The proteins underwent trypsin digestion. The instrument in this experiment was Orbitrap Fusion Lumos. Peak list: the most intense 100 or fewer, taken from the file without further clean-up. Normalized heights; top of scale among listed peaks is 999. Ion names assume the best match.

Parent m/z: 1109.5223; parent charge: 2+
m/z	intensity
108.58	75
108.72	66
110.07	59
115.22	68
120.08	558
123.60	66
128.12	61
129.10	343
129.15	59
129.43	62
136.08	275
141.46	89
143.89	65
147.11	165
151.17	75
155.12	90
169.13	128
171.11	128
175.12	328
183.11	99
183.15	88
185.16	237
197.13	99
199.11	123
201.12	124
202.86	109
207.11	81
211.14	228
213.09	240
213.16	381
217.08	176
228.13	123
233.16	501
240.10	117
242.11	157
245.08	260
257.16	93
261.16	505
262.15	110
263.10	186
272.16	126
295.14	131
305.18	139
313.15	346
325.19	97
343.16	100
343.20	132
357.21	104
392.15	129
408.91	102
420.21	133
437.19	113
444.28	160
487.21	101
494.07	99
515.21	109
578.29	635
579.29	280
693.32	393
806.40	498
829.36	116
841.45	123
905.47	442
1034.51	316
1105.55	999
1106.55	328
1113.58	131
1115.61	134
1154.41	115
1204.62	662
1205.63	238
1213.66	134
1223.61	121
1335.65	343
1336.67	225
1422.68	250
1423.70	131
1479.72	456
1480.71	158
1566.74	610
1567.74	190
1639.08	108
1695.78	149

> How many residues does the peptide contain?
Its length is 20 residues.

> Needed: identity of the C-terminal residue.
Arginine (R)

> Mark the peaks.
F immonium 120.08, internal VA 171.11, y1+ 175.12, internal VI-CO 185.16, internal VI 213.16, internal ES 217.08, a2+ 233.16, internal DE 245.08, b2+ 261.16, y2+ 262.15, internal FD 263.10, internal FF 295.14, internal IDN 343.16, internal FDE 392.15, y5+ 578.29, y5+ isotope 579.29, y6+ 693.32, y7+ 806.40, y8+ 905.47, y9+ 1034.51, y10+ 1105.55, y10+ isotope 1106.55, y11+ 1204.62, y12+ 1335.65, y13+ 1422.68, y13+ isotope 1423.70, y14+ 1479.72, y14+ isotope 1480.71, y15+ 1566.74, y15+ isotope 1567.74, y16+ 1695.78

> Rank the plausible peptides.
LFFDESGSMVAEVIDNTTSR
Match confidence: very high, 99%

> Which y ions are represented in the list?
y1, y2, y5, y6, y7, y8, y9, y10, y11, y12, y13, y14, y15 and y16.

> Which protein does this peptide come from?
tRNA preQ1(34) S-adenosylmethionine ribosyltransferase-isomerase QueA (CTI16_02305, A0AAJ3RRL7), residues 143 to 162; number of other genes with the same peptide: 11.

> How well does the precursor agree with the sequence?
That is an error of +1.8 ppm, since the calculated m/z is 1109.5203.